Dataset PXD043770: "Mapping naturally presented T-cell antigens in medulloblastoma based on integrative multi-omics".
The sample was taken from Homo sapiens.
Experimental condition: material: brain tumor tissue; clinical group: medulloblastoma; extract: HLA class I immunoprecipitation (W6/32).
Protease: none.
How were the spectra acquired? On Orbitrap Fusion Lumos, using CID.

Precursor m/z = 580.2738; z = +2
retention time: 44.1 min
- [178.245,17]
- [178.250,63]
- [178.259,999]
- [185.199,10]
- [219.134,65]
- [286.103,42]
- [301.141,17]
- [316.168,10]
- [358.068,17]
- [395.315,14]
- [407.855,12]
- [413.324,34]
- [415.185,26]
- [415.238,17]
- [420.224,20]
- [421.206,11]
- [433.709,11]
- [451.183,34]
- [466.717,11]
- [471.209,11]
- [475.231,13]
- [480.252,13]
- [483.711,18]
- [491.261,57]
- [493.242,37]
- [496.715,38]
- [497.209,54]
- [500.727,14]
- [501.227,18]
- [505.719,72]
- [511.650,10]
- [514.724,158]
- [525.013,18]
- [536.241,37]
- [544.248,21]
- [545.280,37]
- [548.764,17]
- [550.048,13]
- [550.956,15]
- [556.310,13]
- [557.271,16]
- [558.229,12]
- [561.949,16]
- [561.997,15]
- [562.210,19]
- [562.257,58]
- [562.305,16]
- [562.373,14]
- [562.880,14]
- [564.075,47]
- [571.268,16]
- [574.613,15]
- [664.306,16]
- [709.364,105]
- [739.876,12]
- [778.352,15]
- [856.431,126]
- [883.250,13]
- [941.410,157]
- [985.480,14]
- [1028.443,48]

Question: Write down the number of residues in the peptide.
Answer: It contains 10 residues.

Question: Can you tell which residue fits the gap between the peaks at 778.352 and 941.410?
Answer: The interval measures 163.058 and matches tyrosine (Y), residue mass 163.063.

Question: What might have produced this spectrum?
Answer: SSEFGRNYSL (prob. 99%)

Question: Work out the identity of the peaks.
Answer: 219.134 [y2], 286.103 [b3-H2O], 451.183 [b4], 471.209 [b8++], 493.242 [y8++], 505.719 [b9-H2O++], 514.724 [b9++], 571.268 [precursor-H2O++], 664.306 [b6], 709.364 [y6], 778.352 [b7], 856.431 [y7], 941.410 [b8], 985.480 [y8], 1028.443 [b9]

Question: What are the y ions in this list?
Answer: y2, y6, y7 and y8.